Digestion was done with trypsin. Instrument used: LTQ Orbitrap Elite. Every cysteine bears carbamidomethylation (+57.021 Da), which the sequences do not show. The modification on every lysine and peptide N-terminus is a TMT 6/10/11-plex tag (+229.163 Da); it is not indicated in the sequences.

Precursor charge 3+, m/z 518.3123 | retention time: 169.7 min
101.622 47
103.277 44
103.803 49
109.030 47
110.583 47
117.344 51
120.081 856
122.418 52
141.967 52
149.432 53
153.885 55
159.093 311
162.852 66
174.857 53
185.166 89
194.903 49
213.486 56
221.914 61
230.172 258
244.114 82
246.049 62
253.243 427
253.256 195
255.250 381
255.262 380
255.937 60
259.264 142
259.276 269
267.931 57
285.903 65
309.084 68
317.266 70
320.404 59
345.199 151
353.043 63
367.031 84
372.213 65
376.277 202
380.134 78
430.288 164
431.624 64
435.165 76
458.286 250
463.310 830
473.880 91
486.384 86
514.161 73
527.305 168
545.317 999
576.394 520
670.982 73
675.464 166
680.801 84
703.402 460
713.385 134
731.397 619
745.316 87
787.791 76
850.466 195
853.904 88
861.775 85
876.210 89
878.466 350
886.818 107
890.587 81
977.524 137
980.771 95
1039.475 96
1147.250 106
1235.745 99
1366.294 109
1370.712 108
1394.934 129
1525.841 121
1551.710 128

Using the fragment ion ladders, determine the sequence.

Since the precursor at m/z 518.3123 has charge 3+, its neutral mass is 1551.915 Da.

y series from the C-terminal end, starting value H2O + H+ (19.018):
y1 376.277: +357.259 = K(+229.16)
y2 463.310: +87.033 = S
y3 576.394: +113.084 = L/I
y4 675.464: +99.070 = V
Difference between MH+ and the last y ion: 877.46 = a gap, not read here

b ladder (N-terminus first), start = proton (1.007):
b1 345.199: +344.192 = D with the terminal +229.16
b2 458.286: +113.087 = L/I
b3 545.317: +87.031 = S
b4 731.397: +186.080 = W
b5 878.466: +147.069 = F

Peptide match DLSWFVISK; calc. mass 1551.907 Da. The ladders do not distinguish L from I.

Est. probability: 0.99
Assigned peaks: {"376.277": "y1", "463.310": "y2", "576.394": "y3", "675.464": "y4", "345.199": "b1", "458.286": "b2", "545.317": "b3", "731.397": "b4", "878.466": "b5", "527.305": "b3-H2O", "713.385": "b4-H2O", "430.288": "a2", "703.402": "a4", "850.466": "a5", "120.081": "imm F", "159.093": "imm W", "230.172": "tag ion"}